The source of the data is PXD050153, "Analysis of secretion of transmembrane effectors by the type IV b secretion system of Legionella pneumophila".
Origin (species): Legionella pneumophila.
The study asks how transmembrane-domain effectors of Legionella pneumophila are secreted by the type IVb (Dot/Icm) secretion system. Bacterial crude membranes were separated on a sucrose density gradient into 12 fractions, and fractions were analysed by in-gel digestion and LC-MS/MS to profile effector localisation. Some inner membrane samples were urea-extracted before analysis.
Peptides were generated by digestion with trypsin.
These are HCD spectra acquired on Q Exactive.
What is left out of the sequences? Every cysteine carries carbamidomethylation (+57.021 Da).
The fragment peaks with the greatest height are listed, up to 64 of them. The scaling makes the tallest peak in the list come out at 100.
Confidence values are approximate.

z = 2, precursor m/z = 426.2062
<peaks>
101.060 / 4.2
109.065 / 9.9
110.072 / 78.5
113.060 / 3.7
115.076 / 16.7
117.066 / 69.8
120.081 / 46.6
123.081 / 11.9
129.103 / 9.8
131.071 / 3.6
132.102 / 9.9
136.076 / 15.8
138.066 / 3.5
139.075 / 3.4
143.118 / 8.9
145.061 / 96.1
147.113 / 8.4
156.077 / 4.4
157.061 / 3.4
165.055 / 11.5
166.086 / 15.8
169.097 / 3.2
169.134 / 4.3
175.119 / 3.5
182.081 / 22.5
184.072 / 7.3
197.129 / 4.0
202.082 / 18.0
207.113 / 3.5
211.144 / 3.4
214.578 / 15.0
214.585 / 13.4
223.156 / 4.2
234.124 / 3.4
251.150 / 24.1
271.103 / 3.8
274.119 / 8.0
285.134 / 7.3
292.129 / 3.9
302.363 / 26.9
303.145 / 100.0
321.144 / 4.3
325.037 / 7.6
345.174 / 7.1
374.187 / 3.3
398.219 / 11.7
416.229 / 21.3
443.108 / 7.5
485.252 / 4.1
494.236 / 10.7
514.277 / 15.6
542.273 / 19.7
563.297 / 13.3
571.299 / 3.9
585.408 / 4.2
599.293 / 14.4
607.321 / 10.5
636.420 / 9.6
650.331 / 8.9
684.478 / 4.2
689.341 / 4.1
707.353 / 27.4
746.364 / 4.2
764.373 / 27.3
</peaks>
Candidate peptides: {"SGGSFLHF": "secure"}
Formula: C40H54N10O11
Precursor error: +0.6 ppm
Matched intensity: 64%
Bonds covered: 7 of 7
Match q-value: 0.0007
Protein match: Probable potassium transport system protein Kup 1 (kup1, Q5ZW98)
Neutral mass: 850.398 Da
Order not fixed by the main ion series: none
Peak assignments:
166.086: y1
303.145: y2
416.229: y3
563.297: y4
650.331: y5
707.353: y6
764.373: y7
145.061: b2
202.082: b3
285.134: y2-H2O
398.219: y3-H2O
689.341: y6-H2O
345.174: y6-H2O++
746.364: y7-H2O
184.072: b3-H2O
271.103: b4-H2O
117.066: a2
223.156: internal-LH-CO
251.150: internal-LH
274.119: internal-GSF-H2O
292.129: internal-GSF
485.252: internal-SFLH
110.072: imm(H)
120.081: imm(F)